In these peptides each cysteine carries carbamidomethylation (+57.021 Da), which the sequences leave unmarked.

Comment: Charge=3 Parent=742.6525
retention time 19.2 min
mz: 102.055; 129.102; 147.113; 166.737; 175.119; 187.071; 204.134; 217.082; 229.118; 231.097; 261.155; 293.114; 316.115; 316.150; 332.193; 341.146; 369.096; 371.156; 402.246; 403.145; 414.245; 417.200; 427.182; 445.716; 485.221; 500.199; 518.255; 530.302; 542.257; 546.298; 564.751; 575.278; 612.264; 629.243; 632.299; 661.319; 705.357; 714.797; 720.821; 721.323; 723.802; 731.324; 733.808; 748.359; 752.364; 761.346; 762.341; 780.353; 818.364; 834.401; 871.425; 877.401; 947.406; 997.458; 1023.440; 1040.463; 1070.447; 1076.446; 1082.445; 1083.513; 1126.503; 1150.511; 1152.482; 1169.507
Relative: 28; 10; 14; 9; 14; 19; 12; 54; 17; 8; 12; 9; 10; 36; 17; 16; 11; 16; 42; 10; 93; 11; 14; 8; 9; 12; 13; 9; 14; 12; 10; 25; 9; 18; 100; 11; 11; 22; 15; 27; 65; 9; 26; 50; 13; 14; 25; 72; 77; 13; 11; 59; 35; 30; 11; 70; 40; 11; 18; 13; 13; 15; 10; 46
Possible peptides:
1. VGPADDGPAPSGEEEGEGGGEAGGK 99%
Elemental formula: C89H136N26O41
Monoisotopic mass: 2224.9356 Da
Precursor error: +0.0 ppm
Bond coverage: 14 of 24
Protein: General transcription factor 3C polypeptide 4 (GTF3C4, Q9UKN8)
Fragment ions:
147.11,y1+
204.13,y2+
261.16,y3+
332.19,y4+
518.26,y6+
575.28,y7+
632.30,y8+
761.35,y9+
818.36,y10+
947.41,y11+
1076.45,y12+
723.80,y16++
612.26,b7+
780.35,b9+
877.40,b10+
1150.51,b13+
714.80,y16-H2O++
762.34,b9-H2O+
129.10,a2+
316.12,internal-GEE
341.15,internal-GPAD
371.16,internal-PSGE
403.15,internal-SGEE
500.20,internal-PSGEE
629.24,internal-PSGEEE
102.06,imm(E)

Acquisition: Taxon: Homo sapiens. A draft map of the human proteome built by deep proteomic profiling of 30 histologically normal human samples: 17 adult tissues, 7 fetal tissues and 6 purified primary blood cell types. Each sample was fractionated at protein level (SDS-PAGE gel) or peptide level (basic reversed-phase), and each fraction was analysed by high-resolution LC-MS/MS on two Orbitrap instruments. Recorded for this sample: clinical group: histologically normal; time: adult; material: adrenal gland; extract: basic reversed-phase peptide fractionation; method: basic reversed-phase fractionation, LTQ Orbitrap Velos; fraction: 16. The enzyme used for digestion was trypsin. Tandem mass spectra were obtained by HCD.